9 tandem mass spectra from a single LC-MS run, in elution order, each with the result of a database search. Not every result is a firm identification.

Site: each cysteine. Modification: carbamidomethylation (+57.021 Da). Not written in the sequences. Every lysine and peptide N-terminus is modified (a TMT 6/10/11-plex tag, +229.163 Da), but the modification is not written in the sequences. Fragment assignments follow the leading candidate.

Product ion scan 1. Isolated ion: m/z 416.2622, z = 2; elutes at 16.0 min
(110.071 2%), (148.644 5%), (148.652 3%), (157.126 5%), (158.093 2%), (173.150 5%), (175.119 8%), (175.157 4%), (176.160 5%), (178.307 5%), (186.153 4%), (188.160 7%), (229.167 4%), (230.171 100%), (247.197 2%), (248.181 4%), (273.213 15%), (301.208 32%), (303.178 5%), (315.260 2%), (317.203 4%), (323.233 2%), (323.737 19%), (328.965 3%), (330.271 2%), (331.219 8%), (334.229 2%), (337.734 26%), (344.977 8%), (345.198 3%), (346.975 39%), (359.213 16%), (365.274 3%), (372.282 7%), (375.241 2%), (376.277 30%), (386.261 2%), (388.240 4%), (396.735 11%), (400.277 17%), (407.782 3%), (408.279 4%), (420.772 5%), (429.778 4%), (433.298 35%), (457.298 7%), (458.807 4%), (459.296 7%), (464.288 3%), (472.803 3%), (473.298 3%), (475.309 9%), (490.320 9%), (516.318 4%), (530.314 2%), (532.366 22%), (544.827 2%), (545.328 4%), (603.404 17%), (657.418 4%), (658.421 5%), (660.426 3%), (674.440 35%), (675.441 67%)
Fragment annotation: none
Best candidate: unknown

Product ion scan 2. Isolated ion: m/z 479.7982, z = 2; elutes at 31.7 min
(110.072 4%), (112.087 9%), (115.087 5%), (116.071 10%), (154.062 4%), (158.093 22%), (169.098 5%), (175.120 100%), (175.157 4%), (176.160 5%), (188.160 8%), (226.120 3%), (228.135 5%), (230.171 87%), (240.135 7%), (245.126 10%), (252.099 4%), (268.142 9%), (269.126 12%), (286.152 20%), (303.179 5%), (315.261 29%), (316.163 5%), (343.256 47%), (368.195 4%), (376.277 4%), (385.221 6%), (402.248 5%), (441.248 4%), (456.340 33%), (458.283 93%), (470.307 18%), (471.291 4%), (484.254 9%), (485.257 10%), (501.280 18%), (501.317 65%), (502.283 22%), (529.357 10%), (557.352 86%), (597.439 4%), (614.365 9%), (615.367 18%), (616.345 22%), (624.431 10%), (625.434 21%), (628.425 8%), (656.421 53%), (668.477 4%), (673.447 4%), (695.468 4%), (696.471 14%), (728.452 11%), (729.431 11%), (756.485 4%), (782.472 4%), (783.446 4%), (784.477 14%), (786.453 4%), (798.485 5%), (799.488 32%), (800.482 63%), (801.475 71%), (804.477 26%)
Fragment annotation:
- 112.09: immonium R-NH3
- 158.09: y1-NH3
- 175.12: y1
- 228.14: GLG internal
- 230.17: tag ion
- 315.26: a1
- 343.26: b1
- 385.22: y4-NH3
- 402.25: y4
- 458.28: b2
- 471.29: parent-NH3^2
- 501.32: y5
- 529.36: a3
- 557.35: b3
- 616.35: y6
- 756.49: a6
- 784.48: b6
Best candidate: IDVGLGR (0.70); alternatively something else (0.30)
Likely interfering peptide: IIPAASR [z=2] - b2 456.34, y5 501.28, y6 614.37, b4 624.43, b5 695.47

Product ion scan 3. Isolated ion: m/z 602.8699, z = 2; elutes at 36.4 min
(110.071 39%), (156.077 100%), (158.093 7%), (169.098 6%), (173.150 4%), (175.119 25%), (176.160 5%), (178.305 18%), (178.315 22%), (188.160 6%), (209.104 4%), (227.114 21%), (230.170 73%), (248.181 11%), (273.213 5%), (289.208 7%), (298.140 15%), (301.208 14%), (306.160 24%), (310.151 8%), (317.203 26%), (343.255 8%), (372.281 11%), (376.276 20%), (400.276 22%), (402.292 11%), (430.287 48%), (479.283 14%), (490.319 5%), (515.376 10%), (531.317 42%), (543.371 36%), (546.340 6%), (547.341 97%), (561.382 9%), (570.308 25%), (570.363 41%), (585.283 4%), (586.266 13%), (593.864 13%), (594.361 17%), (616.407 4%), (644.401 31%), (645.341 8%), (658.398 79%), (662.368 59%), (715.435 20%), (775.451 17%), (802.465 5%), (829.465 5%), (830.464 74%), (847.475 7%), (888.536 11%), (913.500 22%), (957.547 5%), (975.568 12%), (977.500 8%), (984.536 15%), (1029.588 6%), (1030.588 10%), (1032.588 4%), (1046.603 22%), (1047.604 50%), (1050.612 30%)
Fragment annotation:
- 230.17: tag ion
- 289.21: a1
- 317.20: b1
- 376.28: y1
- 402.29: a2
- 430.29: b2
- 515.38: a3
- 543.37: b3
- 547.34: y3
- 593.86: parent-H2O^2
- 594.36: parent-NH3^2
- 645.34: y4-NH3
- 658.40: b4
- 662.37: y4
- 775.45: y5
- 829.47: b6
- 888.54: y6
Best candidate: SLLDNGK (0.50); alternatively something else (0.50)

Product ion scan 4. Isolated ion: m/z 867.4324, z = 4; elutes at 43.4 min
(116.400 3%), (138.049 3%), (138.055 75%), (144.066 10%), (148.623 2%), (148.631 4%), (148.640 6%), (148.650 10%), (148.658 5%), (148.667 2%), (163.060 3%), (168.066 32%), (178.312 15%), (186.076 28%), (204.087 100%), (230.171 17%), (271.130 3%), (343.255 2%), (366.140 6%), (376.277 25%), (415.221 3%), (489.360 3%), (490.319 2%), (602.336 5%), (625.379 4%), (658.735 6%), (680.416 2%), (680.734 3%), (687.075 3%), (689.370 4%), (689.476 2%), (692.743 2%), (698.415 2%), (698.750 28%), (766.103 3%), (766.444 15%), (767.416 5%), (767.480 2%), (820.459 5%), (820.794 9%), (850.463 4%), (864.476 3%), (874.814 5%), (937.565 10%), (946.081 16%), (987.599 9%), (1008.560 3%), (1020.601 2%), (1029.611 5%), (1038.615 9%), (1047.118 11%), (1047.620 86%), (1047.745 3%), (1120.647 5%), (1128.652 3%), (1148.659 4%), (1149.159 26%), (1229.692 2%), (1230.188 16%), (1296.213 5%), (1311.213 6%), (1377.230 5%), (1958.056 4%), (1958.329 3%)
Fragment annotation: none
Best candidate: unassigned

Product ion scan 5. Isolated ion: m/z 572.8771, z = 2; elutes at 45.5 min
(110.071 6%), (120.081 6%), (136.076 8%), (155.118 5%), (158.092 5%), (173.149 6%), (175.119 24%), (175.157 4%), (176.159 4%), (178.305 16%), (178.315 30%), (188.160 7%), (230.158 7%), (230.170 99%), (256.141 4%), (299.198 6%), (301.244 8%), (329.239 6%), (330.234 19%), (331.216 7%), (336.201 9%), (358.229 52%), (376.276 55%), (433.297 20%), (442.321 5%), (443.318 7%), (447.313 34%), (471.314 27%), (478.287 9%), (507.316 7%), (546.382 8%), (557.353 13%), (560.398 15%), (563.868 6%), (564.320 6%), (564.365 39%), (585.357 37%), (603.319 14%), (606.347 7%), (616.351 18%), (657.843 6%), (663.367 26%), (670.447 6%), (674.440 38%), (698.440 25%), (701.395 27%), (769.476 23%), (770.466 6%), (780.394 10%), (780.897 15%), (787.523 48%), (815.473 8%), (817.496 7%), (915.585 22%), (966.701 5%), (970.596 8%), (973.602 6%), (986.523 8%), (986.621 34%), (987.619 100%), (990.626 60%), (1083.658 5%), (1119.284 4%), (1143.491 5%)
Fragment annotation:
- 230.17: tag ion
- 330.23: a2
- 358.23: b2
- 376.28: y1
- 443.32: a3
- 447.31: y2
- 471.31: b3
- 560.40: y3
- 563.87: parent-H2O^2
- 564.37: parent-NH3^2
- 585.36: b4
- 670.45: a5
- 674.44: y4
- 698.44: b5
- 769.48: b6
- 787.52: y5
Best candidate: GALNIAK (0.70); alternatively something else (0.30)

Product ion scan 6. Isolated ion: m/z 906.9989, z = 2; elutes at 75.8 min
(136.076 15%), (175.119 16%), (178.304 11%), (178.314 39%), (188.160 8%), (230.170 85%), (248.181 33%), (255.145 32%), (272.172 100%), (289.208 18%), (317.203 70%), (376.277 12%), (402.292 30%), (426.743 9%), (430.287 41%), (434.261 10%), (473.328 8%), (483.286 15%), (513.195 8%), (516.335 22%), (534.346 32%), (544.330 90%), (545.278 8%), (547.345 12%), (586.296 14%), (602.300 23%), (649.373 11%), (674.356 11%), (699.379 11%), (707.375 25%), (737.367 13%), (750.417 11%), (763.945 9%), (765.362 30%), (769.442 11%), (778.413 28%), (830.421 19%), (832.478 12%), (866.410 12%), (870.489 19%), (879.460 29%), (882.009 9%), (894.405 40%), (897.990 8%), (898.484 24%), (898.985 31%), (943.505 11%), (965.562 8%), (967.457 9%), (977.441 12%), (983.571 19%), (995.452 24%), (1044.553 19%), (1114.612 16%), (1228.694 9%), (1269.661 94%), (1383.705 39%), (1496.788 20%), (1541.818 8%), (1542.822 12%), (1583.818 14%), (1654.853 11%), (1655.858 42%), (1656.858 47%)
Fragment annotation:
- 175.12: y1
- 230.17: tag ion
- 255.15: y2-NH3
- 272.17: y2
- 289.21: a1
- 317.20: b1
- 402.29: a2
- 430.29: b2
- 516.34: a3
- 544.33: b3
- 586.30: y5
- 699.38: y6
- 769.44: b5
- 830.42: y7
- 870.49: b6
- 897.99: parent-H2O^2
- 898.48: parent-NH3^2
- 898.99: parent-NH3^2 isotope
- 943.51: y8
- 965.56: b7-H2O
- 983.57: b7
- 1044.55: y9
- 1114.61: b8
- 1269.66: y11
- 1383.71: y12
- 1496.79: y13
- 1541.82: b12
- 1542.82: b12 isotope
Best candidate: SINPQTIMLGQEPR (0.99)
Mods: only the fixed ones | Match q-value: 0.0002

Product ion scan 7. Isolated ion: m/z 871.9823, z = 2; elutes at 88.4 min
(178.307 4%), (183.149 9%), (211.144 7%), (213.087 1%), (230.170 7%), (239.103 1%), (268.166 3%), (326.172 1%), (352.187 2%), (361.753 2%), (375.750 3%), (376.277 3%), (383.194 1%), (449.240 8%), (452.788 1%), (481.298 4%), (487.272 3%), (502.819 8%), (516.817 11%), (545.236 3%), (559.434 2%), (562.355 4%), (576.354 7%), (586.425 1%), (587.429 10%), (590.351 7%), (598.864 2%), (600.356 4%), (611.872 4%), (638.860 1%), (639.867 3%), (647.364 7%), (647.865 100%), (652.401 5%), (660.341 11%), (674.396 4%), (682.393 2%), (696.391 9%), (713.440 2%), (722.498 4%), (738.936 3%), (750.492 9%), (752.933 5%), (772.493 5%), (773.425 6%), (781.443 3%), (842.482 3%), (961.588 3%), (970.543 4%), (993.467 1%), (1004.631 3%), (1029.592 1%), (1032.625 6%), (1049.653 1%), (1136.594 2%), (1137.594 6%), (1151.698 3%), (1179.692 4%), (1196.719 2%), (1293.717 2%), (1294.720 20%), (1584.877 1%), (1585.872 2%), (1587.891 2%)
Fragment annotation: none
Best candidate: no confident match
Some peaks fit a peptide that may have been co-isolated: AGELIEQPIWK [z=2] - y1 376.28, b3 487.27, y2 562.36, b4 600.36, b5 713.44, y4 772.49, b6 842.48, b7 970.54, y6 1029.59

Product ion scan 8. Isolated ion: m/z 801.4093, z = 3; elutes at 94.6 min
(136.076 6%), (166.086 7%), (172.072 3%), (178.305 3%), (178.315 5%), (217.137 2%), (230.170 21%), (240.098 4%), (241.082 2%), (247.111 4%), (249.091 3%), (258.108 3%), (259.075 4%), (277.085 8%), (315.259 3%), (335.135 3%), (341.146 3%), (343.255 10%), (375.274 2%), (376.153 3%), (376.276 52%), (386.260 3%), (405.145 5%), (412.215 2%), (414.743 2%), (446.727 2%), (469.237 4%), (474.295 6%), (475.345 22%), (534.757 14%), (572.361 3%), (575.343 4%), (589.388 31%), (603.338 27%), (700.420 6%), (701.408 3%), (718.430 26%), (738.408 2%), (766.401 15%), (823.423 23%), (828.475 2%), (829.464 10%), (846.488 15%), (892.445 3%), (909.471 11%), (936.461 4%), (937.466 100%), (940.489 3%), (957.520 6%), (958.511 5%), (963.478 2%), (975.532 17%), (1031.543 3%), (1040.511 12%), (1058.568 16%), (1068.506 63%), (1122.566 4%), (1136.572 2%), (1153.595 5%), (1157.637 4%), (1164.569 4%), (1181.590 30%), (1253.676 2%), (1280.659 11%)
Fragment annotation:
- 136.08: immonium Y
- 172.07: GN internal
- 230.17: tag ion
- 240.10: EQ-H2O internal
- 247.11: VM(+15.99) internal
- 249.09: M(+15.99)E-CO internal
- 258.11: EQ internal
- 259.08: M(+15.99)E-H2O internal
- 277.09: M(+15.99)E internal
- 315.26: a1
- 335.14: YGN internal
- 343.26: b1
- 376.15: VM(+15.99)E internal
- 376.28: y1
- 405.15: M(+15.99)EQ internal
- 414.74: y5-H2O^2
- 474.30: b2
- 475.35: y2
- 572.36: y3-NH3
- 575.34: a3
- 589.39: y3
- 603.34: b3
- 700.42: y4-H2O
- 701.41: y4-NH3
- 718.43: y4
- 738.41: a4
- 766.40: b4
- 823.42: b5
- 828.48: y5-H2O
- 829.46: y5-NH3
- 846.49: y5
- 909.47: a6
- 937.47: b6
- 957.52: y6-H2O
- 958.51: y6-NH3
- 975.53: y6
- 1040.51: a7
- 1058.57: y7-CH4SO
- 1068.51: b7
- 1122.57: y7
- 1153.60: a8
- 1157.64: y8-CH4SO
- 1164.57: b8-NH3
- 1181.59: b8
- 1280.66: b9
Best candidate: LMEYGNMLVM(+15.99)EQENVK (0.99)
Mods: oxidation on M10 | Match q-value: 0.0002

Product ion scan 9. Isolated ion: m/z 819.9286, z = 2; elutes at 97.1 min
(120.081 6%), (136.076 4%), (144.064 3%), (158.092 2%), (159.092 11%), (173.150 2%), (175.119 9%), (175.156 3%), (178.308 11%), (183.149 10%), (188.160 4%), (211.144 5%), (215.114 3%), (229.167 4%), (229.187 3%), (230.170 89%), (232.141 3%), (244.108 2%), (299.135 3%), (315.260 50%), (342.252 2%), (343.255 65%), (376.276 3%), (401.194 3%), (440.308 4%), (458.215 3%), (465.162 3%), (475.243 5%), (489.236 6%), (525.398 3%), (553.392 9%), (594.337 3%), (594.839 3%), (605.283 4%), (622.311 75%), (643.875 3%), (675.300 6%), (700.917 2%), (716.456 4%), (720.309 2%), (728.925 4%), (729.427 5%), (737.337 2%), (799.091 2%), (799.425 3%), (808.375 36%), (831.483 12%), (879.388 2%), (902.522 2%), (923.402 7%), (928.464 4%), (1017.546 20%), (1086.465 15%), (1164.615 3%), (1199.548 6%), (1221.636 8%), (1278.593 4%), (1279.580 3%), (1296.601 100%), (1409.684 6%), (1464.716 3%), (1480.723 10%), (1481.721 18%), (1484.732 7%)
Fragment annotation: none
Best candidate: no peptide assigned

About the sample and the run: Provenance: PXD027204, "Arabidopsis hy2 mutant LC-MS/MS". Sample organism: Arabidopsis thaliana. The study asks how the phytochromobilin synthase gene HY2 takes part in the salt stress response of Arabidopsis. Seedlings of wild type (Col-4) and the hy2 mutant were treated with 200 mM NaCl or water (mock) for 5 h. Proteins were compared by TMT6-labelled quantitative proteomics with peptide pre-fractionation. Seedlings lysed in urea/SDS buffer, FASP digestion, TMT6 labelling, offline pre-fractionation on Ultimate 3000, nano-LC-MS/MS on Orbitrap Fusion Lumos with EASY-nLC; Proteome Discoverer 2.1 and Scaffold Q+. Digest: trypsin. Spectra were recorded on Orbitrap Fusion Lumos using HCD fragmentation.